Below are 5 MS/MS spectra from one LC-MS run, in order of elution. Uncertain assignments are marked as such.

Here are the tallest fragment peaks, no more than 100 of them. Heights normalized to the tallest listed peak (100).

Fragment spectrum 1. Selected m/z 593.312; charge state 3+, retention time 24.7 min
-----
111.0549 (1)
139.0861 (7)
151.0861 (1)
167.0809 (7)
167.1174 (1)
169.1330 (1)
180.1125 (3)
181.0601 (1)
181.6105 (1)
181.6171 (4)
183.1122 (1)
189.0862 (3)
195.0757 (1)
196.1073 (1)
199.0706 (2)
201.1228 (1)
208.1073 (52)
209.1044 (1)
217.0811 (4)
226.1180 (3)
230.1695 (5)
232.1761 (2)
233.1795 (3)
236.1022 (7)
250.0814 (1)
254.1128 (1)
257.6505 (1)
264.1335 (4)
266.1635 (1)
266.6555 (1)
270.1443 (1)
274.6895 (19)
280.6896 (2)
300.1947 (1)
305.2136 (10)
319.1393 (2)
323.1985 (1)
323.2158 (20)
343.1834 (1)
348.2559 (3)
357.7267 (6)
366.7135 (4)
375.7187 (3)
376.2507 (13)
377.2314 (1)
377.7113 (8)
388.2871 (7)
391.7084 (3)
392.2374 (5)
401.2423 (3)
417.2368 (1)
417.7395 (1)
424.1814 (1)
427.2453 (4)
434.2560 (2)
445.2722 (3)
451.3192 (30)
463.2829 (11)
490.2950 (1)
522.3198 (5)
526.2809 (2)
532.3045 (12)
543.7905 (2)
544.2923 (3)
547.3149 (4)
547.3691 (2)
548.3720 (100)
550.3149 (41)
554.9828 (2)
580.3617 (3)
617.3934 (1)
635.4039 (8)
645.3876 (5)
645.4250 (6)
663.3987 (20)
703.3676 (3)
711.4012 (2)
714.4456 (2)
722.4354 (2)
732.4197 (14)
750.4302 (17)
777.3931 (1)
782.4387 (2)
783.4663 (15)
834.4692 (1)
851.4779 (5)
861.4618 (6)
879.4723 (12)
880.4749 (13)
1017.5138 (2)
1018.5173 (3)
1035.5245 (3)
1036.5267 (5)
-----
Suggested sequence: (+304.21)-ASSLSESS(+79.97)PPK(+304.21)
Match confidence: confident, 98%
Intensity explained: 65% | From protein: LIM domain and actin-binding protein 1 (LIMA1, Q9UHB6) | Position in protein: 367-377
Fragment assignments:
| m/z | ion |
|---|---|
| 183.11 | SL-H2O internal |
| 189.09 | SE-CO internal |
| 199.07 | SE-H2O internal |
| 201.12 | SL internal |
| 217.08 | SE internal |
| 274.69 | y2^2 |
| 305.21 | intact tag |
| 323.22 | y3^2 |
| 348.26 | a1 |
| 357.73 | y4-H3PO4^2 |
| 376.25 | b1 |
| 401.24 | y5-H3PO4^2 |
| 445.27 | b2-H2O |
| 451.32 | y1 |
| 463.28 | b2 |
| 522.32 | a3 |
| 532.30 | b3-H2O |
| 548.37 | y2 |
| 550.31 | b3 |
| 635.40 | a4 |
| 645.39 | b4-H2O |
| 645.43 | y3 |
| 663.40 | b4 |
| 714.45 | y4-H3PO4 |
| 722.44 | a5 |
| 732.42 | b5-H2O |
| 750.43 | b5 |
| 851.48 | a6 |
| 861.46 | b6-H2O |
| 879.47 | b6 |
| 880.47 | b6 iso1 |
| 1035.52 | b8-H3PO4 |

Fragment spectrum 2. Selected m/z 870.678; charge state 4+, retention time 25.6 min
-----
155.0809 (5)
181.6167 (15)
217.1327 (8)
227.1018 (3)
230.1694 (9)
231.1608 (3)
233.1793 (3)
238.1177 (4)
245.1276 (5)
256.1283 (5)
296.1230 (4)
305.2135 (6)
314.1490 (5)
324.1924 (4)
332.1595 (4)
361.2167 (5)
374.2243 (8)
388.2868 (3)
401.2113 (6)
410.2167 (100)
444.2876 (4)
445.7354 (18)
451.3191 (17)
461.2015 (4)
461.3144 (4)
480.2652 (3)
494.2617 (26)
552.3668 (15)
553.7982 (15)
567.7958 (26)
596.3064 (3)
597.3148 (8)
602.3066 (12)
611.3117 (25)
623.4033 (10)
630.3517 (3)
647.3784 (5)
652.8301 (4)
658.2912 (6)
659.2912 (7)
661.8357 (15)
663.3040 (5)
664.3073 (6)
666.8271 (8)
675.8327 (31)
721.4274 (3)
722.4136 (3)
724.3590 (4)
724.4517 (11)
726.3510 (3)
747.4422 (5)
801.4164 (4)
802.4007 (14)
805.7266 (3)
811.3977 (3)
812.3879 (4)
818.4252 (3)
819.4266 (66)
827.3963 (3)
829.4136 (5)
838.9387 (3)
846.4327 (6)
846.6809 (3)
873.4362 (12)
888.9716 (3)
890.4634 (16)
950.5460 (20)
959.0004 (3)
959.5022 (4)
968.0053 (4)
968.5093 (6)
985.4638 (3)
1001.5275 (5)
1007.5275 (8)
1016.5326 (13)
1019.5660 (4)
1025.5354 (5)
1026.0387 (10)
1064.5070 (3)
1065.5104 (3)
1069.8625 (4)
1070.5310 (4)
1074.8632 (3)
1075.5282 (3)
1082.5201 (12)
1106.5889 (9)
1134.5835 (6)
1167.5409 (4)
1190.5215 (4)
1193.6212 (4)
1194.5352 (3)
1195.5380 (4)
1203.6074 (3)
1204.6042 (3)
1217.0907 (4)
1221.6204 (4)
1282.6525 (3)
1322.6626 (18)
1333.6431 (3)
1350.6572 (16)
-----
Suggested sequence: (+304.21)-RGEGDAPFSEPGTTSTQRPSS(+79.97)PETATK(+304.21)
Match confidence: likely, 75%
Lower-ranked matches: (+304.21)-RGEGDAPFSEPGTTSTQRPS(+79.97)SPETATK(+304.21) - unlikely, 10%; (+304.21)-RGEGDAPFSEPGTTS(+79.97)TQRPSSPETATK(+304.21) - unlikely, 5%
Positional isomers that this scan does not fully resolve.
From protein: Serine/arginine repetitive matrix protein 2 (SRRM2, Q9UQ35) | Position in protein: 303-329
Fragment assignments for the leading candidate:
| m/z | ion |
|---|---|
| 155.08 | PG internal |
| 217.13 | PF-CO internal |
| 227.10 | EP internal |
| 231.16 | b1^2 |
| 238.12 | PGT-H2O internal |
| 245.13 | PF internal |
| 256.13 | PGT internal |
| 305.21 | intact tag |
| 314.15 | PFS-H2O internal |
| 324.19 | b3^2 |
| 332.16 | PFS internal |
| 401.21 | b5-H2O^2 |
| 410.22 | b5^2 |
| 445.74 | b6^2 |
| 451.32 | y1 |
| 461.20 | PFSE internal |
| 461.31 | b1 |
| 494.26 | b7^2 |
| 552.37 | y2 |
| 553.80 | y8-H3PO4^2 |
| 567.80 | b8^2 |
| 602.31 | b9-H2O^2 |
| 611.31 | b9^2 |
| 623.40 | y3 |
| 630.35 | b3-NH3 |
| 647.38 | b3 |
| 666.83 | b10-H2O^2 |
| 675.83 | b10^2 |
| 724.36 | b11^2 |
| 724.45 | y4 |
| 801.42 | b5-H2O |
| 802.40 | b5-NH3 |
| 819.43 | b5 |
| 873.44 | b6-NH3 |
| 888.97 | y14-H3PO4^2 |
| 890.46 | b6 |
| 950.55 | y6 |
| 968.01 | y16-H3PO4^2 |
| 968.51 | y16-H3PO4^2 iso1 |
| 1016.53 | y17-H3PO4^2 |
| 1019.57 | y7-H3PO4 |
| 1106.59 | y8-H3PO4 |
| 1134.58 | b8 |
| 1193.62 | a9 |
| 1203.61 | b9-H2O |
| 1204.60 | b9-H2O iso1 |
| 1221.62 | b9 |
| 1322.66 | a10 |
| 1333.64 | b10-NH3 |
| 1350.66 | b10 |

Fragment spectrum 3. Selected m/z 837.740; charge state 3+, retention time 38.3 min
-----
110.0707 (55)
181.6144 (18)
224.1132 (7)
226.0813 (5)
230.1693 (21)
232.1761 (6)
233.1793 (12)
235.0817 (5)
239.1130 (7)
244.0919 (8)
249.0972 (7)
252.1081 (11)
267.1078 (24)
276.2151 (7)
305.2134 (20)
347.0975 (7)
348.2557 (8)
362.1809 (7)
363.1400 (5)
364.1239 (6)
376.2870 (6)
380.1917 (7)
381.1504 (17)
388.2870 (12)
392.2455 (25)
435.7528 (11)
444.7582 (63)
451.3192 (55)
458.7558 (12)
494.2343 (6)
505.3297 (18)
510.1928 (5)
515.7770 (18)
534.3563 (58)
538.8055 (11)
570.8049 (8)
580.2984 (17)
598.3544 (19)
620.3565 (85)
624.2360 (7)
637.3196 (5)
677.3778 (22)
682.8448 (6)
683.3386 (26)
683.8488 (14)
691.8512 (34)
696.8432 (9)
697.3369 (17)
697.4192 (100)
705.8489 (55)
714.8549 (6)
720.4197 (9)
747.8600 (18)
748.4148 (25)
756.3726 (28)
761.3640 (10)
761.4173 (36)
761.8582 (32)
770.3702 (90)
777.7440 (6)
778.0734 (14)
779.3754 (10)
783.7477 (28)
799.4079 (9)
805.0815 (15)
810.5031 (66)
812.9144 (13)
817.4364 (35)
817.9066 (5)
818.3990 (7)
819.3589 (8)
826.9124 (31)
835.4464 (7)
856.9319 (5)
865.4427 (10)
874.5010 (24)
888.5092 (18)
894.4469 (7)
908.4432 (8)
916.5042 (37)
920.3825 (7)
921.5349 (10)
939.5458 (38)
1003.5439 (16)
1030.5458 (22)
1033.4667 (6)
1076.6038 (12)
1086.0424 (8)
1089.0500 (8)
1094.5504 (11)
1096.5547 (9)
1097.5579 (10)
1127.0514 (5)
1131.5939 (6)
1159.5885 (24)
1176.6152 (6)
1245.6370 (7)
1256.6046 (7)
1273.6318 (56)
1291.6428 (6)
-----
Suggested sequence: (+304.21)-SLDGAS(+79.97)VNENHEIYM(+15.99)K(+304.21)
Match confidence: confident, 99%
Intensity explained: 65%
Fragment assignments:
| m/z | ion |
|---|---|
| 110.07 | immonium H |
| 224.11 | NH-CO internal |
| 226.08 | NE-H2O internal |
| 239.11 | HE-CO internal |
| 244.09 | NE internal |
| 249.10 | HE-H2O internal |
| 252.11 | NH internal |
| 267.11 | HE internal |
| 305.21 | intact tag |
| 362.18 | HEI-H2O internal |
| 363.14 | ENH-H2O internal |
| 380.19 | HEI internal |
| 381.15 | ENH internal |
| 392.25 | b1 |
| 451.32 | y1 |
| 494.23 | NHEI internal |
| 505.33 | b2 |
| 510.19 | ENHE internal |
| 534.36 | y2-CH4SO |
| 538.81 | y6-CH4SO^2 |
| 570.80 | y6^2 |
| 598.35 | y2 |
| 620.36 | b3 |
| 677.38 | b4 |
| 683.34 | y8-H2O^2 |
| 697.42 | y3-CH4SO |
| 705.85 | b11-H3PO4^2 |
| 720.42 | a5 |
| 748.41 | b5 |
| 761.42 | y3 |
| 770.37 | b12-H3PO4^2 |
| 805.08 | parent-H3PO4^3 |
| 810.50 | y4-CH4SO |
| 817.44 | b6-H3PO4 |
| 819.36 | b12^2 |
| 826.91 | b13-H3PO4^2 |
| 874.50 | y4 |
| 908.44 | b14-H3PO4^2 |
| 916.50 | b7-H3PO4 |
| 939.55 | y5-CH4SO |
| 1003.54 | y5 |
| 1030.55 | b8-H3PO4 |
| 1076.60 | y6-CH4SO |
| 1159.59 | b9-H3PO4 |
| 1273.63 | b10-H3PO4 |

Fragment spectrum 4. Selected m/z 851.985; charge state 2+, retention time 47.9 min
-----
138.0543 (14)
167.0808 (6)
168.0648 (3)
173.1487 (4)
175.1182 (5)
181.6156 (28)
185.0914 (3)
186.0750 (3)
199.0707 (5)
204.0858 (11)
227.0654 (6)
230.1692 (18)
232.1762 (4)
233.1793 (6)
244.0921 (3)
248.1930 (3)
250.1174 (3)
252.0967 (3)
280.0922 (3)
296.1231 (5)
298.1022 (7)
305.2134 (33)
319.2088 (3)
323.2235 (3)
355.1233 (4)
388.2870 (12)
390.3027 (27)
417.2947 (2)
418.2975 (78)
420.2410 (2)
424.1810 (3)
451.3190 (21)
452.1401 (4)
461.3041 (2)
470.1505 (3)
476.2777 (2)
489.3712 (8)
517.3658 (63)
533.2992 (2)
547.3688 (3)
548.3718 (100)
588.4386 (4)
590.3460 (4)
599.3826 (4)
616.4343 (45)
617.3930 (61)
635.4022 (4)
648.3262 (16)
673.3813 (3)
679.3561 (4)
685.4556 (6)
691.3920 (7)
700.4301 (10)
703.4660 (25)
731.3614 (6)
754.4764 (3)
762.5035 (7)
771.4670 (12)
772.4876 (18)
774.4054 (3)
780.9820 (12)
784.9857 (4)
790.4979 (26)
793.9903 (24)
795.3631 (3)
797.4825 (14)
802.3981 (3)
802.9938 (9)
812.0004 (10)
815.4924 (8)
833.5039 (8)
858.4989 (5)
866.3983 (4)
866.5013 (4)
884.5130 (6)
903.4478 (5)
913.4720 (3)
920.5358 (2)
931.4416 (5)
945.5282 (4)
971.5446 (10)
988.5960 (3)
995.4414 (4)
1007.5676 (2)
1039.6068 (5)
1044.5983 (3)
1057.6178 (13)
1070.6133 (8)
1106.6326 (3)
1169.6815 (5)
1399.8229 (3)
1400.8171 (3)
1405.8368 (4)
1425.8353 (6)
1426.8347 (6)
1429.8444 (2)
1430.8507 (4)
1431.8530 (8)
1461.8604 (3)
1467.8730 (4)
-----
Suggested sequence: (+304.21)-LVVSSPTS(+79.97)PK(+304.21)
Match confidence: probable, 90%
Intensity explained: 56% | From protein: Pleckstrin homology domain-containing family M member 1 (PLEKHM1, Q9Y4G2) | Position in protein: 428-437
Fragment assignments:
| m/z | ion |
|---|---|
| 167.08 | SP-H2O internal |
| 185.09 | SP internal |
| 305.21 | intact tag |
| 390.30 | a1 |
| 418.30 | b1 |
| 451.32 | y1 |
| 489.37 | a2 |
| 517.37 | b2 |
| 548.37 | y2 |
| 588.44 | a3 |
| 616.43 | b3 |
| 617.39 | y3-H3PO4 |
| 685.46 | b4-H2O |
| 703.47 | b4 |
| 762.50 | a5 |
| 772.49 | b5-H2O |
| 790.50 | b5 |
| 802.99 | parent-H3PO4^2 |
| 815.49 | y5-H3PO4 |
| 913.47 | y5 |
| 988.60 | b7 |
| 1057.62 | b8-H3PO4 |

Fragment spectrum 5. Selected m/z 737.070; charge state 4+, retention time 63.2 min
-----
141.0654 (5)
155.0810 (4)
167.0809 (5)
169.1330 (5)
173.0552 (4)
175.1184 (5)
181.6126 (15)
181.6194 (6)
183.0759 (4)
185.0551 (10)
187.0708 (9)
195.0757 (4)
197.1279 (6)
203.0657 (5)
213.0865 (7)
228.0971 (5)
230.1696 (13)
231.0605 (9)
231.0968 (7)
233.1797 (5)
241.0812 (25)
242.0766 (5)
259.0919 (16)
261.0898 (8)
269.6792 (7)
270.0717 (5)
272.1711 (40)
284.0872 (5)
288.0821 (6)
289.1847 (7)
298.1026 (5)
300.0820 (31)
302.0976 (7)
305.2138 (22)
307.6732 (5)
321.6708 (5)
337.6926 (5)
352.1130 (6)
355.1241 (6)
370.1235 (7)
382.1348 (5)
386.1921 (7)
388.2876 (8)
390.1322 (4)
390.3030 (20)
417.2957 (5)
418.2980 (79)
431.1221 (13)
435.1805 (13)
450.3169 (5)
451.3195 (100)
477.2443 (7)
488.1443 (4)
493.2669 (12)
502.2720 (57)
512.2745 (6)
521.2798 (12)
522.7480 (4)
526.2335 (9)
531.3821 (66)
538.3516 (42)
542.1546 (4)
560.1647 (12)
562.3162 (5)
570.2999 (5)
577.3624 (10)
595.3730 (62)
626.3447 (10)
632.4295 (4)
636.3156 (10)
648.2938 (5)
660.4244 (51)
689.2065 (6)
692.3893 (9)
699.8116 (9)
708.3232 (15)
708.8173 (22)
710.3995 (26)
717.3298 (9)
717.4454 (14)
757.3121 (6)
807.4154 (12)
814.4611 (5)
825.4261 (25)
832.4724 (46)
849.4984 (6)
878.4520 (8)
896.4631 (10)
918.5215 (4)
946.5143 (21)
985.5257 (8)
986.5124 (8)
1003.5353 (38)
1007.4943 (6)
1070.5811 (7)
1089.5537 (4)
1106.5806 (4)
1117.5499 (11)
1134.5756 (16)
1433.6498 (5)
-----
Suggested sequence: (+304.21)-ILEGDNGMDS(+79.97)DMEEEADDGSK(+304.21)
Match confidence: confident, 99%
Intensity explained: 62% | From protein: Caspase activity and apoptosis inhibitor 1 (CAAP1, Q9H8G2) | Position in protein: 194-214
Fragment assignments:
| m/z | ion |
|---|---|
| 173.06 | GD internal |
| 187.07 | EG internal |
| 203.07 | DD-CO internal |
| 231.06 | DD internal |
| 231.10 | EE-CO internal |
| 241.08 | EE-H2O internal |
| 259.09 | EE internal |
| 261.09 | ME internal |
| 269.68 | y2^2 |
| 284.09 | EGD-H2O internal |
| 288.08 | DDG internal |
| 289.18 | y3-H2O^2 |
| 302.10 | EGD internal |
| 305.21 | intact tag |
| 390.13 | MEE internal |
| 390.30 | a1 |
| 418.30 | b1 |
| 451.32 | y1 |
| 531.38 | b2 |
| 538.35 | y2 |
| 577.36 | y3-H2O |
| 595.37 | y3 |
| 632.43 | a3 |
| 660.42 | b3 |
| 692.39 | y4-H2O |
| 710.40 | y4 |
| 717.45 | b4 |
| 807.42 | y5-H2O |
| 814.46 | b5-H2O |
| 825.43 | y5 |
| 832.47 | b5 |
| 878.45 | y6-H2O |
| 896.46 | y6 |
| 918.52 | a6 |
| 946.51 | b6 |
| 985.53 | b7-H2O |
| 986.51 | b7-NH3 |
| 1003.54 | b7 |
| 1007.49 | y7-H2O |
| 1106.58 | a8 |
| 1117.55 | b8-NH3 |
| 1134.58 | b8 |
| 1433.65 | b11-H3PO4 |

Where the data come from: The sample material stems from Homo sapiens. Recorded for this sample: strain: RPE1; material: cells; tmt mix: wild type and Cdh1 mutant, barasertib and untreated. The digestion used trypsin. How were the spectra acquired? On Orbitrap Eclipse, using HCD.